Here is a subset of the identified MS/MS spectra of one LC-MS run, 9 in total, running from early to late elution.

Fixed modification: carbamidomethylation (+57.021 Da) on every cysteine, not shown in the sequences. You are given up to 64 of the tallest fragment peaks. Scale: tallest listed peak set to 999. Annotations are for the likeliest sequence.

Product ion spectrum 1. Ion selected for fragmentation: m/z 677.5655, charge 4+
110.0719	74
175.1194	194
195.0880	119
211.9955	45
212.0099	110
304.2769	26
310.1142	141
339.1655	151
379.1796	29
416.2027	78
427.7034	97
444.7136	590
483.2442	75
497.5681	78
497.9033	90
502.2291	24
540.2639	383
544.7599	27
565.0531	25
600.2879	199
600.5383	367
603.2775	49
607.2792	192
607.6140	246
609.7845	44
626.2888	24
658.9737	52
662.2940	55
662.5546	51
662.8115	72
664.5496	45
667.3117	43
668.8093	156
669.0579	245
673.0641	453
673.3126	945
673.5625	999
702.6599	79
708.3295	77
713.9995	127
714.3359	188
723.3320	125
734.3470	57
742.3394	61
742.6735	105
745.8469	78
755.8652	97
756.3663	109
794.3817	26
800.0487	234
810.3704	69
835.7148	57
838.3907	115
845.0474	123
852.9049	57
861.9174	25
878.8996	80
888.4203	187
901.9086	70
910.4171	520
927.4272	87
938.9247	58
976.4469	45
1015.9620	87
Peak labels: y1 at 175.12 | y5 at 483.24 | y6 at 540.26 | y7++ at 339.17 | y8 at 734.35 | y9++ at 416.20 | y10 at 888.42 | y10++ at 444.71 | y11++ at 502.23 | y15++ at 745.85 | y15+++ at 497.57 | y16++ at 810.37 | y17++ at 878.90 | y18++ at 927.43 | y23+++ at 800.05 | y23++++ at 600.29 | y24+++ at 838.39 | b2 at 195.09 | b3 at 310.11 | b5 at 603.28 | b7++ at 379.18 | b8++ at 427.70 | b10++ at 544.76 | b13++ at 755.87 | b15++ at 852.90 | b16++ at 910.42 | b16+++ at 607.28 | b17++ at 938.92 | b17+++ at 626.29 | b19++ at 1015.96 | b20+++ at 723.33 | b21+++ at 742.34 | b25+++ at 845.05 | b12-H2O++ at 668.81 | b16-NH3++ at 901.91 | precursor-H2O++++ at 673.06 | precursor-NH3++++ at 673.31 | immonium H at 110.07 | y15+++ isotope at 497.90 | y23++++ isotope at 600.54 | b16+++ isotope at 607.61 | precursor-NH3++++ isotope at 673.56 | b21+++ isotope at 742.67 | b13++ isotope at 756.37
Best hit: GHDHRGPPPHEHRGHDGPGHGGGGHR
Confidence: 99%
Chemical formula: C111H159N49O33 | Calculated monoisotopic mass: 2706.2270 Da | Explained intensity: 85%

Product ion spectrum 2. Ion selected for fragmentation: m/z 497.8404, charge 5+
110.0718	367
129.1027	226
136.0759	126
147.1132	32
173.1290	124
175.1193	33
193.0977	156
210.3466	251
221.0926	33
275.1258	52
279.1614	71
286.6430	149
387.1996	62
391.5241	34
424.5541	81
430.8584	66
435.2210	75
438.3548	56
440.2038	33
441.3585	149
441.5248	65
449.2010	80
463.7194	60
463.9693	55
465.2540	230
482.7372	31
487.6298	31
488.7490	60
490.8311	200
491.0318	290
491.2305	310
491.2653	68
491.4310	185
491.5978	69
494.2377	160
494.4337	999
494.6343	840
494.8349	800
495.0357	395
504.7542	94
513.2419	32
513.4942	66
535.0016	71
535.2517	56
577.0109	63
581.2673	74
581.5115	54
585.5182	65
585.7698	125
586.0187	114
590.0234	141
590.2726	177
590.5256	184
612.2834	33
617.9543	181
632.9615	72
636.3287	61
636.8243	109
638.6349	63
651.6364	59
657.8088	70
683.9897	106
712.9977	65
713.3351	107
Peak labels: y1 at 147.11 | y4 at 435.22 | y5++ at 286.64 | y9++ at 504.75 | y15+++ at 617.95 | y16+++ at 651.64 | y17+++ at 683.99 | y18+++ at 713.00 | b11++ at 657.81 | b16+++ at 638.63 | y1-H2O at 129.10 | precursor-H2O^5 at 494.24 | precursor-NH3^5 at 494.43 | int YSPT at 449.20 | immonium H at 110.07 | immonium Y at 136.08 | precursor-NH3^5 isotope at 494.63 | precursor-NH3^5 2nd isotope at 494.83 | precursor-NH3^5 3rd isotope at 495.04 | y18+++ isotope at 713.34
Best hit: KGYSPTHREEEYGKNHHNSSK
Confidence: 90%
Chemical formula: C105H157N35O36 | Calculated monoisotopic mass: 2484.1530 Da | Explained intensity: 53%

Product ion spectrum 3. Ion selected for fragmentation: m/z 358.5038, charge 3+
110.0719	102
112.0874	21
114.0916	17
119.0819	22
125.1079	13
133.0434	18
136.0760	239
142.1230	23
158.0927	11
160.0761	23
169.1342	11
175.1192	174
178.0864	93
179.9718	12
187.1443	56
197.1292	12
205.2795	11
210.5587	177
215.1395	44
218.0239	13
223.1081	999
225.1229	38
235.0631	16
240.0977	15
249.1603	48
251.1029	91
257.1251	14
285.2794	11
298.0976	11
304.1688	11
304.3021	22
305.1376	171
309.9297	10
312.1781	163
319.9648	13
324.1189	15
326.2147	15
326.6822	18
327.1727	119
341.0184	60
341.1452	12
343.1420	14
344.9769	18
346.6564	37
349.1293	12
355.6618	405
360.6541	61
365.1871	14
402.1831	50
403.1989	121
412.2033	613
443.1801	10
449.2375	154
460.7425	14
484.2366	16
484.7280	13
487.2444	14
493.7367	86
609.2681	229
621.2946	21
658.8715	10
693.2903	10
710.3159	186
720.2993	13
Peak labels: y1 at 175.12 | y2 at 312.18 | y3 at 449.24 | y3++ at 225.12 | y4 at 609.27 | y4++ at 305.14 | y5 at 710.32 | y5++ at 355.66 | y6++ at 412.20 | y7++ at 493.74 | b2 at 251.10 | y1-NH3 at 158.09 | y5-NH3 at 693.29 | y5-H2O++ at 346.66 | y6-H2O++ at 403.20 | y7-H2O++ at 484.73 | a2 at 223.11 | int LT-CO at 187.14 | int LT-H2O at 197.13 | int LT at 215.14 | int CH at 298.10 | immonium H at 110.07 | immonium R-NH3 at 112.09 | immonium C(cam) at 133.04 | immonium Y at 136.08
Best hit: SYLTCHHR
Confidence: 99%
Chemical formula: C45H68N16O13S | Calculated monoisotopic mass: 1072.4872 Da | Explained intensity: 79%

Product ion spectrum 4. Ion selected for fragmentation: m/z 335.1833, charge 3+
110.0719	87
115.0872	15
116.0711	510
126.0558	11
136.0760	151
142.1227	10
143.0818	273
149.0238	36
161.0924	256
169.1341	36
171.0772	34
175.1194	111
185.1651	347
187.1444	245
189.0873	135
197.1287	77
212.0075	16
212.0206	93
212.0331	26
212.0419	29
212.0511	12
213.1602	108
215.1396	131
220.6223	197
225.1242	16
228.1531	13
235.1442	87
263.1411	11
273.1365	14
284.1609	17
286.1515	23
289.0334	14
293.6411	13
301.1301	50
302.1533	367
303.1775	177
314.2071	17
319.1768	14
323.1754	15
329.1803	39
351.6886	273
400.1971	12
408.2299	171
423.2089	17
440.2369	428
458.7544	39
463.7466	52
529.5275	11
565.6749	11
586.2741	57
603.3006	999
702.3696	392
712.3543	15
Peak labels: y1 at 175.12 | y2 at 303.18 | y3 at 440.24 | y3++ at 220.62 | y4 at 603.30 | y4++ at 302.15 | y5 at 702.37 | y5++ at 351.69 | y6++ at 408.23 | y7++ at 458.75 | b2 at 189.09 | y2-NH3 at 286.15 | y3-NH3 at 423.21 | y4-NH3 at 586.27 | y4-NH3++ at 293.64 | b2-H2O at 171.08 | b3-H2O at 284.16 | a2 at 161.09 | precursor-H2O+++ at 329.18 | int LV-CO at 185.17 | int TL-CO at 187.14 | int TL-H2O at 197.13 | int LV at 213.16 | int TL at 215.14 | int VY-CO at 235.14 | int VY at 263.14 | int YH-CO at 273.14 | int YH at 301.13 | int TLV at 314.21 | int VYH at 400.20 | immonium H at 110.07 | immonium Y at 136.08
Best hit: STLVYHQR
Confidence: 95%
Chemical formula: C44H70N14O13 | Calculated monoisotopic mass: 1002.5247 Da | Explained intensity: 81%

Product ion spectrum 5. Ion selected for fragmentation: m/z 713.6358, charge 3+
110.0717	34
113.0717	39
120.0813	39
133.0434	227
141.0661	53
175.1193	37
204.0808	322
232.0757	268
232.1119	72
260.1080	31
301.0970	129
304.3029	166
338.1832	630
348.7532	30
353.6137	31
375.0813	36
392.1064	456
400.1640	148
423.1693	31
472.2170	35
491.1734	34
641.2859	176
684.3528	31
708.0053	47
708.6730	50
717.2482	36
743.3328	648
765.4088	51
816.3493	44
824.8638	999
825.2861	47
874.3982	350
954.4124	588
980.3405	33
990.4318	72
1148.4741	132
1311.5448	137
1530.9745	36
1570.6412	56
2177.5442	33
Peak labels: y1 at 175.12 | y2 at 338.18 | y10++ at 641.29 | y12++ at 743.33 | y13++ at 824.86 | y14++ at 874.40 | y15++ at 954.41 | b2 at 232.08 | b3 at 392.11 | b4 at 491.17 | y13-NH3++ at 816.35 | a1 at 133.04 | a2 at 204.08 | int CV-CO at 232.11 | int CV at 260.11 | int CVY at 423.17 | immonium F at 120.08
Best hit: CACVYGFTGPQCERDYR
Confidence: 90%
Chemical formula: C89H131N27O29S3 | Calculated monoisotopic mass: 2137.8768 Da | Explained intensity: 77%

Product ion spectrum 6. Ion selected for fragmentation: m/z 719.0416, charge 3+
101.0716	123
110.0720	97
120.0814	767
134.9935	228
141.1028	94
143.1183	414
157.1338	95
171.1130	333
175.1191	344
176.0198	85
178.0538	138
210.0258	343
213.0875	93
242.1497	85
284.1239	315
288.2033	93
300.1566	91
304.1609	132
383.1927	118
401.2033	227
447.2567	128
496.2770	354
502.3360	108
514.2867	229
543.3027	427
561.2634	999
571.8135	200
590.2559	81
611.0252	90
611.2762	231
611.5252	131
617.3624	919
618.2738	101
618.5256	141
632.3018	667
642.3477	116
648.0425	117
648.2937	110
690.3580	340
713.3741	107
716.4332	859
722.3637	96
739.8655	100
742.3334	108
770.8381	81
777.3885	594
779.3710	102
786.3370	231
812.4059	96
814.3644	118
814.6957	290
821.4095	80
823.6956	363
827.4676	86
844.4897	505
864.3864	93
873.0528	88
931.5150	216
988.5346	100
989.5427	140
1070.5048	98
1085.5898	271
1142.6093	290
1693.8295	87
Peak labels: y1 at 175.12 | y2 at 288.20 | y4 at 502.34 | y5 at 617.36 | y6 at 716.43 | y7 at 844.49 | y8 at 931.52 | y9 at 988.53 | y10 at 1085.59 | y10++ at 543.30 | y11 at 1142.61 | y11++ at 571.81 | y16++ at 821.41 | b2 at 171.11 | b3 at 300.16 | b4 at 401.20 | b5 at 514.29 | b6 at 642.35 | b7 at 713.37 | b11 at 1070.50 | y7-NH3 at 827.47 | y16-H2O++ at 812.41 | b4-H2O at 383.19 | b5-H2O at 496.28 | a2 at 143.12 | int LQ at 242.15 | immonium Q at 101.07
Best hit: AVETLQAGQDGPGSQVDTLLR
Confidence: 99%
Chemical formula: C90H151N27O34 | Calculated monoisotopic mass: 2154.0917 Da | Explained intensity: 46%

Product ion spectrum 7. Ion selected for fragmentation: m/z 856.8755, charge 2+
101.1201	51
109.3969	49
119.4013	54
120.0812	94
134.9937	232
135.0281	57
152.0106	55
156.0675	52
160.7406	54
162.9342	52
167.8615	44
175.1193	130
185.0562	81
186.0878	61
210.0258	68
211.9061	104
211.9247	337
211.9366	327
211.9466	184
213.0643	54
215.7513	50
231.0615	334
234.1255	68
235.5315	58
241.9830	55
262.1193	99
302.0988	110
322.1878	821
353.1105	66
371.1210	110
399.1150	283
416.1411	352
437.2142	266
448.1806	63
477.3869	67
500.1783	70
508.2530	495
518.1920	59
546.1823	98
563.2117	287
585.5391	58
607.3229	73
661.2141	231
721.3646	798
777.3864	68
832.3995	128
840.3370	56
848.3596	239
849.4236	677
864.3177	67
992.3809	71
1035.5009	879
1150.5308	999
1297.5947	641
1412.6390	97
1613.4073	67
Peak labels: y1 at 175.12 | y2 at 322.19 | y3 at 437.21 | y4 at 508.25 | y5 at 607.32 | y6 at 721.36 | y7 at 849.42 | y8 at 1035.50 | y9 at 1150.53 | y10 at 1297.59 | b2 at 231.06 | b3 at 302.10 | b4 at 416.14 | b5 at 563.21 | b7 at 864.32 | b8 at 992.38 | y7-NH3 at 832.40 | b4-NH3 at 399.12 | b5-NH3 at 546.18 | b6-NH3 at 661.21 | precursor-NH3++ at 848.36 | int AN at 186.09 | int NF-CO at 234.13 | int NF at 262.12 | int DANF at 448.18 | immonium F at 120.08
Best hit: N[+0.9840]DANFDWQNVADFR
Confidence: 99%
Chemical formula: C75H101N21O26 | Calculated monoisotopic mass: 1711.7227 Da | Explained intensity: 75%

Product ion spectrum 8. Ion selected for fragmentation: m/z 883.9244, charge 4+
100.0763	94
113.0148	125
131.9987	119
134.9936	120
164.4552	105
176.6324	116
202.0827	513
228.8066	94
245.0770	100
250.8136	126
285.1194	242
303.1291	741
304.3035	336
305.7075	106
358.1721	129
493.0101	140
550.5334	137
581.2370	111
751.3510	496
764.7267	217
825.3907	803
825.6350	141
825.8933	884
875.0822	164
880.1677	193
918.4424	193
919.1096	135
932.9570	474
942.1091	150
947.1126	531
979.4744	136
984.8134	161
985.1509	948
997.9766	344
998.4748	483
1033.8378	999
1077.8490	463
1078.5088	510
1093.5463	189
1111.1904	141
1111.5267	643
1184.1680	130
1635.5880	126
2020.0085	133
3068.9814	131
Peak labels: y10 at 1093.55 | y15++ at 825.39 | y18++ at 997.98 | y23+++ at 875.08 | y25+++ at 947.11 | y26+++ at 984.81 | y27+++ at 1033.84 | y29+++ at 1111.19 | b2 at 202.08 | b3 at 303.13 | b5 at 581.24 | b3-H2O at 285.12 | y15++ isotope at 825.89 | y18++ isotope at 998.47
Best hit: SNTMFISETEREIMTLGQENQTSSVSDDRVK
Confidence: 90%
Chemical formula: C144H238N42O57S2 | Calculated monoisotopic mass: 3531.6457 Da | Explained intensity: 47%

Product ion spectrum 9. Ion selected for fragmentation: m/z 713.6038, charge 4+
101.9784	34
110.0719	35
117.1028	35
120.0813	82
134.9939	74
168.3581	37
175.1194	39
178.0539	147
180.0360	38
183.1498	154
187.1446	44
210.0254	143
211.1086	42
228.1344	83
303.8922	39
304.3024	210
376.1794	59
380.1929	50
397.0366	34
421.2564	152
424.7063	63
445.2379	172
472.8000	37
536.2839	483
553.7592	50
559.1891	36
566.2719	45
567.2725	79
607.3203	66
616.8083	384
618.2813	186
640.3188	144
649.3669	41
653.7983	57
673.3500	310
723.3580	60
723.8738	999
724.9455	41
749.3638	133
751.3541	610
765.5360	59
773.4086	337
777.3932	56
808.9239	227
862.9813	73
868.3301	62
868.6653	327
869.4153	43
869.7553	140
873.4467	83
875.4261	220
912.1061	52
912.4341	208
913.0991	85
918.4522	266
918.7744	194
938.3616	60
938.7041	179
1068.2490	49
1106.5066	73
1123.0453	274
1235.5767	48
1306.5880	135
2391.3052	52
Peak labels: y1 at 175.12 | y7++ at 445.24 | y9++ at 567.27 | y10++ at 616.81 | y11++ at 673.35 | y12++ at 723.87 | y13++ at 773.41 | y14++ at 808.92 | y15++ at 873.45 | y20++ at 1123.05 | y23+++ at 875.43 | b2 at 228.13 | b5 at 607.32 | b10 at 1106.51 | b10++ at 553.76 | b11++ at 618.28 | b12 at 1306.59 | b12++ at 653.80 | b2-NH3 at 211.11 | int ELH at 380.19 | immonium H at 110.07
Best hit: VQELHPESGEEAVTLVEDMQRELGR
Confidence: 90%
Chemical formula: C119H195N35O44S | Calculated monoisotopic mass: 2850.3818 Da | Explained intensity: 44%

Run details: The specimen is from Homo sapiens. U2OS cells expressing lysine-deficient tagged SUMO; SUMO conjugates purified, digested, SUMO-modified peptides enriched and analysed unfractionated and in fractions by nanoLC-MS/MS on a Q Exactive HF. Conditions of this sample: strain: U2OS; material: cells; method: Q Exactive HF; fraction: F3. Digested with trypsin. Peptides were fragmented with HCD.